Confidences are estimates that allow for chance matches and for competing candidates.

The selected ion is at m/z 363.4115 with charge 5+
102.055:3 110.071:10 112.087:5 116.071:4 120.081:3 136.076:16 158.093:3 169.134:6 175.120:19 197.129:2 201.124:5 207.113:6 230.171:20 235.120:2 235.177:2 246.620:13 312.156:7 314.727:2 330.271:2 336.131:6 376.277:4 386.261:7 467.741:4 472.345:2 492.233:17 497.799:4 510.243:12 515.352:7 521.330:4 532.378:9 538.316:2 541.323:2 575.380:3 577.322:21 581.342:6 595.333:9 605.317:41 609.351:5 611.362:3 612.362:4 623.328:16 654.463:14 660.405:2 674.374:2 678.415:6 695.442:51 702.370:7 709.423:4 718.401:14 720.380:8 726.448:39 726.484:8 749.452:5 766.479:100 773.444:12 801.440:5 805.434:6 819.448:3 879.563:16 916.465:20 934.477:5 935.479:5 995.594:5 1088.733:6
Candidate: ESHRLPVDIAYK[+229.1629]R, 99%
Modified residues: a TMT 6/10/11-plex tag on K12
Formula: C78[13C]4H134N23[15N]O22
Calculated mass: 1812.0209 Da
Share of listed intensity explained: 70%
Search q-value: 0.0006
Protein match: Desmoplakin (DSP, P15924)
Precursor neutral mass: 1812.021 Da
Matched peaks: 175.12 is y1 | 532.38 is y2 | 695.44 is y3 | 766.48 is y4 | 879.56 is y5 | 497.80 is y6(2+) | 510.24 is b4 | 623.33 is b5 | 720.38 is b6 | 819.45 is b7 | 934.48 is b8 | 467.74 is b8(2+) | 158.09 is y1-17 | 515.35 is y2-17 | 678.42 is y3-17 | 749.45 is y4-17 | 336.13 is b3-18 | 492.23 is b4-18 | 246.62 is b4-18(2+) | 605.32 is b5-18 | 702.37 is b6-18 | 801.44 is b7-18 | 916.47 is b8-18 | 102.06 is a1 | 595.33 is a5 | 169.13 is internal PV-28 | 197.13 is internal PV | 312.16 is internal PVD | 521.33 is internal YK[+229.1629] | 110.07 is H immonium | 112.09 is R-17 immonium | 136.08 is Y immonium | 230.17 is cleaved tag | 935.48 is b8+i

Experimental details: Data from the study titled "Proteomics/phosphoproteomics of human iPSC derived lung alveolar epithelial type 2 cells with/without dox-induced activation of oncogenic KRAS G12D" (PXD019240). The sample was obtained from Homo sapiens. Sample details: strain: iPSC line with NKX2-1 GFP and SFTPC tdTomato reporters; material: iPSC-derived alveolar epithelial type 2 cells; genotype: doxycycline-inducible KRAS G12D in AAVS1; extract: whole proteome; tmt mix: doxycycline vs vehicle. Proteolysis was carried out with trypsin. Mass spectrometer used: Q Exactive HF-X. Note that fragments of known charge are reported as if singly charged.